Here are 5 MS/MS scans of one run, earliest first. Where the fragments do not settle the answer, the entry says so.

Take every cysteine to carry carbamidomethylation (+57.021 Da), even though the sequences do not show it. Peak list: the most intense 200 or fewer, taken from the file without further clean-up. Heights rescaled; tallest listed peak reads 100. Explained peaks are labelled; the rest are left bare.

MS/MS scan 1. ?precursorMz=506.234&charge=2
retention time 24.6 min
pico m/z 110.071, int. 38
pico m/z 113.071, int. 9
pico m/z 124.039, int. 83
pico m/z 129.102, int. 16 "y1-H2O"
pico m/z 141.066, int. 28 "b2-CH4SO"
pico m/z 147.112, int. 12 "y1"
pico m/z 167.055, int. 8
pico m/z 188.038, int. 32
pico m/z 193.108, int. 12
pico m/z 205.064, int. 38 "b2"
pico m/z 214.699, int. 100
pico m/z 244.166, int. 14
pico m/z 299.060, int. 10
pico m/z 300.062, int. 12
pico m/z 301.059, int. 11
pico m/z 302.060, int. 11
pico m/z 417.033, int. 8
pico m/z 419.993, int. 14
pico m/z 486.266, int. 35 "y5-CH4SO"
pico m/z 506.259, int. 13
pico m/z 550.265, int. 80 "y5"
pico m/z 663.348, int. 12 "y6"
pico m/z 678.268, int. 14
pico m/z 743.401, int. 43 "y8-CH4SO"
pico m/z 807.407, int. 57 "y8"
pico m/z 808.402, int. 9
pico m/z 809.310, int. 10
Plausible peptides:
1. GM[+15.9949]GSIGAM[+15.9949]QK - probable
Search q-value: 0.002

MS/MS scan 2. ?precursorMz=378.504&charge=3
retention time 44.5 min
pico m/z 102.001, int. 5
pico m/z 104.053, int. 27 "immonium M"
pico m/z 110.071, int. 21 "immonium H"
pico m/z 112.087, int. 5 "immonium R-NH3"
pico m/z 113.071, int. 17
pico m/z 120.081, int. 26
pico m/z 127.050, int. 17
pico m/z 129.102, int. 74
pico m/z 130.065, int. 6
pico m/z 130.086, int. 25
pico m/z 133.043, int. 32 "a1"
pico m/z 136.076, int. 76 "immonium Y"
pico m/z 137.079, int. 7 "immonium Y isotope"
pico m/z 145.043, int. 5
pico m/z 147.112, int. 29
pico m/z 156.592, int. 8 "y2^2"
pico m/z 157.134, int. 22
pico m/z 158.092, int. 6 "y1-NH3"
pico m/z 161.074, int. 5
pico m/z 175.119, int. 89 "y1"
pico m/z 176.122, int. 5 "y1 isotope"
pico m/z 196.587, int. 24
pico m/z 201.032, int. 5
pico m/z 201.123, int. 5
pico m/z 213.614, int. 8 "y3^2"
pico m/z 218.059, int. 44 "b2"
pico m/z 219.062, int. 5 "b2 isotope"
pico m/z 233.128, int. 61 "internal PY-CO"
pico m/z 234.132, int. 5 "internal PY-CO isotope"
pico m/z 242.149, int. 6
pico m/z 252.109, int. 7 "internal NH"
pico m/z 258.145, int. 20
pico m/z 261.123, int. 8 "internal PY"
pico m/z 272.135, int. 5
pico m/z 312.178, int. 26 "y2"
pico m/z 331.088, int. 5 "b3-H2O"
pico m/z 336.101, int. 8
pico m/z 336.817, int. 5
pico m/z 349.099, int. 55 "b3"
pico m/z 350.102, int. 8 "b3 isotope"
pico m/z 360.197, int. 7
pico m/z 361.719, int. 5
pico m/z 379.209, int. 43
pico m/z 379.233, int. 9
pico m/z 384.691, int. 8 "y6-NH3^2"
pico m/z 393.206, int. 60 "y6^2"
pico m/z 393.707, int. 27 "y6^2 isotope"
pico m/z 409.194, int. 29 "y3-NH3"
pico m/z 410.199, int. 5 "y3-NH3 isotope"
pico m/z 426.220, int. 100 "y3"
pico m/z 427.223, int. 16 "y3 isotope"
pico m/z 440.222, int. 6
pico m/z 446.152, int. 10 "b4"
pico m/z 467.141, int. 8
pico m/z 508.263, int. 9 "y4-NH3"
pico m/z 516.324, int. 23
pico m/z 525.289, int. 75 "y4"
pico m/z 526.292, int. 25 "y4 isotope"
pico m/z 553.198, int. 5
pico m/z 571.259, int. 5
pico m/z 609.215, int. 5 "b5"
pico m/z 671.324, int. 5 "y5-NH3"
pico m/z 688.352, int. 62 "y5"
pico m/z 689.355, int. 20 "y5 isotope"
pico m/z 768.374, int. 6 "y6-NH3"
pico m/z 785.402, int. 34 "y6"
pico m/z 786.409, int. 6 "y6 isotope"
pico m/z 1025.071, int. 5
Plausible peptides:
1. CGMPYVNHR - secure
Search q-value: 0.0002

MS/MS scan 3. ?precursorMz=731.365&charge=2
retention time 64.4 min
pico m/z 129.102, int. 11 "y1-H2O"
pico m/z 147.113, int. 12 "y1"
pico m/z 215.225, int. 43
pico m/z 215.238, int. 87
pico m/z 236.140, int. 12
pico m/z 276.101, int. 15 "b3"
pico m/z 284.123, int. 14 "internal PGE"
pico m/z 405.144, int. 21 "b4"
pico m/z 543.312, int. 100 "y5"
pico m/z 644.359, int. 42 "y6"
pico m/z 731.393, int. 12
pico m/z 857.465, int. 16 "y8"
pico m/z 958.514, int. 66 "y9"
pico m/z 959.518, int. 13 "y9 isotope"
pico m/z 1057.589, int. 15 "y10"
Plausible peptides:
1. AGM[+15.9949]EVTNVTPGELK - secure
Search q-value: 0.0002

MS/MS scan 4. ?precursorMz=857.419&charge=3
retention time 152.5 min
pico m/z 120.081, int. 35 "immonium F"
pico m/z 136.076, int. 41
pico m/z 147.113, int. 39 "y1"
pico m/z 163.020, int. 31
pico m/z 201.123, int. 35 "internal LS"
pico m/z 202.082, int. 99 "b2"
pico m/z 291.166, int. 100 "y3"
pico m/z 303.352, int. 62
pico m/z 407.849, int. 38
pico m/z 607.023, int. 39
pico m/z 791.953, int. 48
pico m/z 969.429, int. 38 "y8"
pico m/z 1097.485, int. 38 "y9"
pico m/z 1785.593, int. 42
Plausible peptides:
1. NSALFDIIGLSNEVQEECFIGSK - uncertain

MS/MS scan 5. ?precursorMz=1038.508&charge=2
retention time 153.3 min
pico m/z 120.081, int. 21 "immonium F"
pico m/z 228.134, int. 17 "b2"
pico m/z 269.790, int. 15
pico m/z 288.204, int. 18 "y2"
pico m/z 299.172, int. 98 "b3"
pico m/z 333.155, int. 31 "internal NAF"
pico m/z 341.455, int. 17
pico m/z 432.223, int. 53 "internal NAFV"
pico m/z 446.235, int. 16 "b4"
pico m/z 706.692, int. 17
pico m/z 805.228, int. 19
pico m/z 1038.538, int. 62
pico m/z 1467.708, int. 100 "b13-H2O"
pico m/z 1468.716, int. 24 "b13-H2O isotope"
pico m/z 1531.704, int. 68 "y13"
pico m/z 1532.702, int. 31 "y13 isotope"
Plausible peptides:
1. INAFVPLSEM[+15.9949]FGYSTDLR - probable
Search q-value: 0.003

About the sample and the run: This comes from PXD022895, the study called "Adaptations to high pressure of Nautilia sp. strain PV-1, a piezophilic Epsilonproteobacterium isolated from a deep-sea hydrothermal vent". The sample material stems from Nautilia sp. PV-1. Sample details: strain: PV-1; material: cells; genome: NZ_CP026530. Cleavage enzyme: trypsin. Data were collected on Q Exactive HF.